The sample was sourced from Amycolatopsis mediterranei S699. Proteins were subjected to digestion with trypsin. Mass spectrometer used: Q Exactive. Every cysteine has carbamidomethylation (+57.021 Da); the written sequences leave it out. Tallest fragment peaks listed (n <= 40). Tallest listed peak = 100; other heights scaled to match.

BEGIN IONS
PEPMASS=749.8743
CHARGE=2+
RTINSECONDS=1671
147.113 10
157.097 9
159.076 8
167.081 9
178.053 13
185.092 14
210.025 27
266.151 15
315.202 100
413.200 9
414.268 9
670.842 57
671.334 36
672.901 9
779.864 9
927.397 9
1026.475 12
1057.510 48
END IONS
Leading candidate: ASPSVEEEQQVPAK (90%)
Modifications: none | Calculated mass: 1497.7311 Da | Cleavages seen: 5 of 13 | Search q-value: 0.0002 | Source protein: Alpha-ketoglutarate decarboxylase (kgd, A0A9R0P5B5) | Location: 835-848 | Order not shown by the fragments: A1-S2, P3-V5, E6-Q10, P12-A13
Marked peaks: 147.113 is y(1) +K; 315.202 is y(3) +PA; 414.268 is y(4) +V; 1057.510 is y(9); 670.842 is y(12)++ +PSV; 159.076 is b(2) +AS; 157.097 is internal SP-CO; 167.081 is internal SP-H2O; 185.092 is internal SP; 413.200 is internal PSVE